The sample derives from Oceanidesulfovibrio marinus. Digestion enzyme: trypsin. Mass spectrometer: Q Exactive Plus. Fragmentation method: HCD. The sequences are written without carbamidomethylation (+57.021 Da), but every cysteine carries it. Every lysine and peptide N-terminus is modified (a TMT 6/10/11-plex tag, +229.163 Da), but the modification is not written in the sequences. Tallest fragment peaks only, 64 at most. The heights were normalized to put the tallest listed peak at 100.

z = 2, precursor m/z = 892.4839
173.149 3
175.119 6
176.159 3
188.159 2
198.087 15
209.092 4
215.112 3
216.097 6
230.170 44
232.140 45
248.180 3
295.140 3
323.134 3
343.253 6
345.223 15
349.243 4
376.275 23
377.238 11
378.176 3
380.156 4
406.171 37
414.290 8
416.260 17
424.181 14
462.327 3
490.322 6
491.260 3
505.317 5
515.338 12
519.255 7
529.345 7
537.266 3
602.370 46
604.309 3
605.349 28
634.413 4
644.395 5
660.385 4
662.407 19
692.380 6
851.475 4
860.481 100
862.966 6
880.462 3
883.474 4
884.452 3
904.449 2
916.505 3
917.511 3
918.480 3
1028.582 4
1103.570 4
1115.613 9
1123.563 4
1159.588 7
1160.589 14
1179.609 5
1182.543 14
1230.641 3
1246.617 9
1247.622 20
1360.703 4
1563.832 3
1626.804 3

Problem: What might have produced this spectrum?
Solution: FIDSPEM[Oxidation]ITEK (0.99)

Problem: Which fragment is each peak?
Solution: 230.170 cleaved tag | 349.243 a1 | 376.275 y1 | 377.238 b1 | 462.327 a2 | 490.322 b2 | 505.317 y2 | 605.349 b3 | 692.380 b4 | 860.481 prec-CH4SO++ | 883.474 prec-H2O++ | 918.480 b6 | 1028.582 y7-CH4SO | 1115.613 y8-CH4SO | 1160.589 b8-H2O | 1179.609 y8 | 1230.641 y9-CH4SO

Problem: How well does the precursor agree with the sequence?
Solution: The m/z calculates to 892.4812, so the error is +3.0 ppm.

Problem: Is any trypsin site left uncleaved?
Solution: No.